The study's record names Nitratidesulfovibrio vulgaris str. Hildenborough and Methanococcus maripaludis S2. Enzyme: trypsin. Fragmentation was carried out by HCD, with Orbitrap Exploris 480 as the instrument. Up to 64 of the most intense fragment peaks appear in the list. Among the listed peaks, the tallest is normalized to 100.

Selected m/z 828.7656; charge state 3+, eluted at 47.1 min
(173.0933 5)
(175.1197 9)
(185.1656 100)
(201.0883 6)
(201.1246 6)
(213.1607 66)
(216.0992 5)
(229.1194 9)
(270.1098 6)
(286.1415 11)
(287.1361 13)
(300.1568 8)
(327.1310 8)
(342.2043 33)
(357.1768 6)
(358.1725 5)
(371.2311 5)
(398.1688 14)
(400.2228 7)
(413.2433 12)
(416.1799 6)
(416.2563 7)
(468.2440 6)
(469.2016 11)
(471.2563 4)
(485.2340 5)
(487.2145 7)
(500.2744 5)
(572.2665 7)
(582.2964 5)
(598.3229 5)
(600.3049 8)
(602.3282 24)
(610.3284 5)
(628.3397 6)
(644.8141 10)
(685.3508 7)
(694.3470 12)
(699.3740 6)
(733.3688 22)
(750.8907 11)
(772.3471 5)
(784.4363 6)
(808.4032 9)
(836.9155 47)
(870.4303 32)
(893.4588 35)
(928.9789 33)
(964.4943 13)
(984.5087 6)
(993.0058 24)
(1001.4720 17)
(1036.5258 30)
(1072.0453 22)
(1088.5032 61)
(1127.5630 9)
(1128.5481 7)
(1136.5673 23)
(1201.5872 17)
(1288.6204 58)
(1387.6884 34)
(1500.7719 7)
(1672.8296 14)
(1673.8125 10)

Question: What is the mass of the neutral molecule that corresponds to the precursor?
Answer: Result 2483.275 Da; calc: (m/z − 1.00728) × 3.

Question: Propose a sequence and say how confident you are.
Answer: LVEASGAALGDIVSISMHMGEQIR
Probability correct: 99%
Alternative assignments: none close

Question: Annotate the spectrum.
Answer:
a2	185.1656
b2	213.1607
y9	1088.5032
y11	1288.6204
y15^2+	836.9155
y16^2+	893.4588
y12	1387.6884
y17^2+	928.9789
b3	342.2043
y7	870.4303
y20^2+	1036.5258
y5	602.3282
y19^2+	993.0058
y22^2+	1136.5673
y6	733.3688
y21^2+	1072.0453
y8	1001.4720
y10	1201.5872
y15	1672.8296
y18^2+	964.4943
int(ASGA)	287.1361
y12^2+	694.3470
b4	413.2433
int(LGD)	286.1415
y13^2+	750.8907
y11^2+	644.8141
y1	175.1197
int(VE)	229.1194
y14^2+	808.4032
y22-18^2+	1127.5630
int(VEA)	300.1568
y13	1500.7719
int(EA)	201.0883
b8	699.3740
int(ALGD)	357.1768
b7	628.3397
b11	984.5087
int(SI)	201.1246
int(ASG)	216.0992
int(EA-28)	173.0933
b7-18	610.3284
b5	500.2744

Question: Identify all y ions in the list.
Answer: y1, y5, y6, y7, y8, y9, y10, y11, y12, y13, y14, y15, y16, y17, y18, y19, y20, y21 and y22.

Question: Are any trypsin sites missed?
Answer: Missed cleavages: none.

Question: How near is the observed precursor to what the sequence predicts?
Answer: We calculate m/z 828.7577, so the error is +9.5 ppm.